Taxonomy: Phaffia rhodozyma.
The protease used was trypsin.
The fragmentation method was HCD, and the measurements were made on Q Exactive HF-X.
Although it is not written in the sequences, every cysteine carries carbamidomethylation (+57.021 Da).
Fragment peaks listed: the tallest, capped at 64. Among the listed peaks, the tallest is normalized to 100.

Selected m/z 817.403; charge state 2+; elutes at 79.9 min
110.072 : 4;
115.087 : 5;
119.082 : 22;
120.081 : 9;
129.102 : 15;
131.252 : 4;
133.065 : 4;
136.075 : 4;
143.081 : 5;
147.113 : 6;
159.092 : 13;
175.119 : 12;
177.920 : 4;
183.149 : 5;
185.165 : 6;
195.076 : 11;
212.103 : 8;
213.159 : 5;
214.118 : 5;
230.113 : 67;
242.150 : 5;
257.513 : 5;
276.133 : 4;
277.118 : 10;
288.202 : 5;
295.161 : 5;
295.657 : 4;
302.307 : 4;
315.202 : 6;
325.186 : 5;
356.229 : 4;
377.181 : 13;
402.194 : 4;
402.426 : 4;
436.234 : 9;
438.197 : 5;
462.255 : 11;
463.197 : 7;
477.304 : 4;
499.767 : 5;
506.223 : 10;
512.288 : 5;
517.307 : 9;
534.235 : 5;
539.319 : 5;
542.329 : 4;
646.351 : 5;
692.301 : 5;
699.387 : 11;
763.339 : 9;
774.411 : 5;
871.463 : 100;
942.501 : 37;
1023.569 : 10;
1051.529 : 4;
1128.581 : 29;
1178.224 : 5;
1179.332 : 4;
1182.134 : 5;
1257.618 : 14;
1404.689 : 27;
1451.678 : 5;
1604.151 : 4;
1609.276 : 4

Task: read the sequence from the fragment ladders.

The neutral mass calculated from the precursor m/z 817.403 and charge 2+ is 1632.791 Da.

Reading from the C-terminal end, the y series starts at water plus a proton (19.018):
y1 175.119: +156.101 = R
y2 288.202: +113.083 = L/I
y4 517.307: +229.105 = possibly Q + T
y5 646.351: +129.044 = E
y6 774.411: +128.060 = Q
y7 871.463: +97.052 = P
y8 942.501: +71.038 = A
y9 1128.581: +186.080 = W
y10 1257.618: +129.037 = E
y11 1404.689: +147.071 = F
Remaining mass between the last y ion and MH+: 229.11 = possibly Q + T

b series, read from the N-terminus, starting from a proton (1.007):
b2 230.113: +229.106 = possibly Q + T
b3 377.181: +147.068 = F
b4 506.223: +129.042 = E
b5 692.301: +186.078 = W
b6 763.339: +71.038 = A

Combined: [gap 229.106]FEWAPQE[gap 229.105]LR. These steps give only the mass of each gap. Leu and Ile weigh the same, so both are written L.

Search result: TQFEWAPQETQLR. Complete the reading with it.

The gap of 229.106 is TQ, calculated 229.106.
The gap of 229.105 is TQ, calculated 229.106.
Peptide mass: 1632.790 Da (calculated).

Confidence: 0.99
Peak assignments: y1 175.12, y2 288.20, y4 517.31, y5 646.35, y6 774.41, y7 871.46, y7++ 436.23, y8 942.50, y9 1128.58, y10 1257.62, y11 1404.69, b2 230.11, b3 377.18, b4 506.22, b5 692.30, b6 763.34, b2-H2O 212.10, internal QL 242.15, internal QF 276.13, internal FE 277.12, internal FEW 463.20, internal FEWA 534.24, imm. F 120.08, imm. W 159.09